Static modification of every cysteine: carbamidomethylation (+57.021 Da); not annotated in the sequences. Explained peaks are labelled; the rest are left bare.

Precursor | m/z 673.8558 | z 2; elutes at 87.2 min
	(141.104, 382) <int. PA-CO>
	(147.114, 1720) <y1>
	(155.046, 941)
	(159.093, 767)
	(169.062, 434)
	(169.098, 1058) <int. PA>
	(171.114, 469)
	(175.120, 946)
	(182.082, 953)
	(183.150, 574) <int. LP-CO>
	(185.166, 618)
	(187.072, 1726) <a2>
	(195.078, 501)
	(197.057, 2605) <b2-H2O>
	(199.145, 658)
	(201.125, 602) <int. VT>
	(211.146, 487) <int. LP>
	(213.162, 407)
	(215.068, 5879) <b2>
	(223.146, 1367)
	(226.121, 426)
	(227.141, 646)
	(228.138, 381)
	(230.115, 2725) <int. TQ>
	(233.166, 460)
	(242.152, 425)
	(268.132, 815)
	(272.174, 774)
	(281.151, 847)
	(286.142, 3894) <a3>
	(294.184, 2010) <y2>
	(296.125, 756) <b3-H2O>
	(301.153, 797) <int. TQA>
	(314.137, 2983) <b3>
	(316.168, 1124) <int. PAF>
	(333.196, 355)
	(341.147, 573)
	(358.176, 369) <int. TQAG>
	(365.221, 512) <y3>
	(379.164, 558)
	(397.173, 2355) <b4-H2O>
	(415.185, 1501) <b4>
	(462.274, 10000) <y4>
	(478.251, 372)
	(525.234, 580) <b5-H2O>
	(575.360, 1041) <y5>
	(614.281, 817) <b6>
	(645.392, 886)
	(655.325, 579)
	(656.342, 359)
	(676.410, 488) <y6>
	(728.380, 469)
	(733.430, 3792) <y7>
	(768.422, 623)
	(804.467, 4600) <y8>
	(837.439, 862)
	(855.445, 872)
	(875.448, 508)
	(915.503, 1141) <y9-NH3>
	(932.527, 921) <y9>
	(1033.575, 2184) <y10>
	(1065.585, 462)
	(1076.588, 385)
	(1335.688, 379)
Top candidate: (+42.01)-DGVTQAGTLPAFK
Est. probability: 0.80
Close rivals: anything else (confidence 0.20)
Measured neutral mass: 1345.697 Da

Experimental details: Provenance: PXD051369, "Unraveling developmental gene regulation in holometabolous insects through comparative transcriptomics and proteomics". organism=Bombyx mori. Conditions of this sample: material: whole animal; time: egg, freshly laid (white); stage: egg. The peptides come from proteins digested with trypsin. Fragmentation by HCD; spectra measured on Orbitrap Exploris 480.